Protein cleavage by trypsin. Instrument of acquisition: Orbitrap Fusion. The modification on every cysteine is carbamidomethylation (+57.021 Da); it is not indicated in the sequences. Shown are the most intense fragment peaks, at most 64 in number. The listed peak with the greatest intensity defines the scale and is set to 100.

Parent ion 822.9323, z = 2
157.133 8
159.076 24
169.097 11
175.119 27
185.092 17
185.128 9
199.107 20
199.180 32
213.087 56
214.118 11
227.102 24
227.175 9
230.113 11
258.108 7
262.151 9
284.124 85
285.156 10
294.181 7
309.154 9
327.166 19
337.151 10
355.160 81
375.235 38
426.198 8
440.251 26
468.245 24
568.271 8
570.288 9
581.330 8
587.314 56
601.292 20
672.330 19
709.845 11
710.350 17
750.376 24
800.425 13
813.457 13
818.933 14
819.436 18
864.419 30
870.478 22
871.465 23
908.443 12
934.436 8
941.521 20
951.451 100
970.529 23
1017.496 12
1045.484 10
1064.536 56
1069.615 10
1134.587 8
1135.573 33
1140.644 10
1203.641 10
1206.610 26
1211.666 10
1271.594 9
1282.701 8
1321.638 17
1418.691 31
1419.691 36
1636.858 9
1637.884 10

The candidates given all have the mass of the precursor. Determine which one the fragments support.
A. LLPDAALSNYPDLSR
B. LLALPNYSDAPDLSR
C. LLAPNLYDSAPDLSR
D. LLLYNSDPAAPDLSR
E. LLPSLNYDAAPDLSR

A

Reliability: 99%
Peak annotations: 175.119: y1; 199.180: a2; 227.175: b2; 258.108: internal DAA; 262.151: y2; 284.124: internal PDA; 355.160: internal PDAA; 375.235: y3; 468.245: internal PDAAL; 570.288: y5-NH3; 581.330: b6; 587.314: y5; 709.845: y13^2+; 710.350: y13^2+ isotope; 750.376: y6; 864.419: y7; 951.451: y8; 1064.536: y9; 1135.573: y10; 1206.610: y11; 1321.638: y12; 1418.691: y13; 1419.691: y13 isotope